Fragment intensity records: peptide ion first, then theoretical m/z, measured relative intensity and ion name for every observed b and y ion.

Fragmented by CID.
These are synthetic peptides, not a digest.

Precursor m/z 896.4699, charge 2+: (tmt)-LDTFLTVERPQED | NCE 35
(343.254, 12) b1; (458.281, 58) b2; (487.233, 3) y8++; (488.199, 19) y4; (559.329, 15) b3;
(617.309, 1) y10++; (644.300, 37) y5; (652.874, 31) b9++; (667.833, 3) y11++; (701.401, 3) b10++;
(706.397, 21) b4; (725.346, 1) y12++; (765.430, 22) b11++; (773.342, 30) y6; (819.481, 30) b5;
(829.951, 100) b12++; (872.411, 18) y7; (920.529, 16) b6; (973.458, 30) y8; (1019.597, 10) b7;
(1086.543, 22) y9; (1148.640, 61) b8; (1233.611, 18) y10; (1304.741, 9) b9; (1334.659, 81) y11;
(1449.686, 24) y12

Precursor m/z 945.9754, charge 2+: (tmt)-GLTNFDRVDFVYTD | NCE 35
(400.276, 3) b2; (497.224, 13) y4; (501.323, 4) b3; (517.285, 3) b7++; (615.366, 6) b4;
(624.333, 25) b9++; (644.293, 10) y5; (697.867, 10) b10++; (746.341, 2) y12++; (747.401, 15) b11++;
(759.320, 1) y6; (762.435, 1) b5; (802.883, 3) y13++; (828.933, 100) b12++; (858.388, 4) y7;
(877.462, 15) b6; (879.457, 11) b13++; (1014.489, 9) y8; (1132.631, 1) b8; (1247.658, 2) b9;
(1491.675, 1) y12; (1493.795, 2) b11

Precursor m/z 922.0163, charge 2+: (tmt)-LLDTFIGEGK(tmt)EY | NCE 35
(343.254, 16) b1; (456.338, 14) b2; (571.365, 100) b3; (668.382, 4) y3; (672.413, 18) b4;
(725.403, 45) y4; (766.958, 31) b10++; (819.481, 39) b5; (831.479, 69) b11++; (854.446, 9) y5;
(911.467, 37) y6; (932.565, 24) b6; (989.587, 10) b7; (1024.551, 26) y7; (1118.630, 26) b8;
(1171.620, 17) y8; (1175.651, 3) b9; (1272.667, 87) y9; (1387.694, 20) y10; (1500.778, 15) y11

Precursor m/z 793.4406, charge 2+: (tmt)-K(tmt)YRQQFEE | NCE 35
(277.103, 2) y2; (517.829, 7) b4++; (552.230, 3) y4; (581.858, 25) b5++; (587.428, 16) b1;
(655.393, 35) b6++; (680.289, 4) y5; (719.914, 100) b7++; (750.491, 11) b2; (836.390, 10) y6;
(906.593, 6) b3; (999.453, 20) y7; (1034.651, 2) b4; (1162.710, 2) b5